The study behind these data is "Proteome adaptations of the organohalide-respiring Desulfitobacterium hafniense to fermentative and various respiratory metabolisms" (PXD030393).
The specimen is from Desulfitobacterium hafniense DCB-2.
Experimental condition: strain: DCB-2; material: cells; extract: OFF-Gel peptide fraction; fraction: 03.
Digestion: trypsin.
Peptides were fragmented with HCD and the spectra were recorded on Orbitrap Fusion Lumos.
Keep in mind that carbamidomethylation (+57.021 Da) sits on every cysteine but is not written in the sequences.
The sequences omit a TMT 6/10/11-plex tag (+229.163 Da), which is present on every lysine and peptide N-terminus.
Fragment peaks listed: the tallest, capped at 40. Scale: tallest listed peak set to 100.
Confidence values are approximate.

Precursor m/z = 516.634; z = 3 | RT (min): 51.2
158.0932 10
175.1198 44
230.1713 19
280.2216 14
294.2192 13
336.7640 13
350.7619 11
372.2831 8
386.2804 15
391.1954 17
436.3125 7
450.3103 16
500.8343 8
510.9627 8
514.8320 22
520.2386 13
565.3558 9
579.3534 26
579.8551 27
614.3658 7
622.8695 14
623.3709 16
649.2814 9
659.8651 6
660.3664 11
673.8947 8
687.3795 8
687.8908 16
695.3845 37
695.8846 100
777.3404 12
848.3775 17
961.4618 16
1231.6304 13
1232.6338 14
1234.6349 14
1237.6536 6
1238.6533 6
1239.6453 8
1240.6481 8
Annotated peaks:
175.12 → y1 +R
391.20 → y3 +SE
520.24 → y4 +E
649.28 → y5 +E
777.34 → y6 +Q
848.38 → y7 +A
961.46 → y8 +L
294.22 → b1++ +K
350.76 → b2++ +L
386.28 → b3++ +A
450.31 → b4++ +Q
514.83 → b5++ +E
579.35 → b6++ +E
622.87 → b7++ +S
158.09 → y1-NH3
510.96 → prec-NH3+++
230.17 → whole tag
579.86 → b6++ 13C
623.37 → b7++ 13C
Match: KLAQEESER
Estimated confidence: very high, 99%
Competing matches: none
Modifications: only the fixed ones
Calculated mass: 1546.8721 Da
Bonds covered: 8 of 8
Protein match: ATPase AAA-2 domain protein (Dhaf_0389, B8G1T3)
Species: Desulfitobacterium hafniense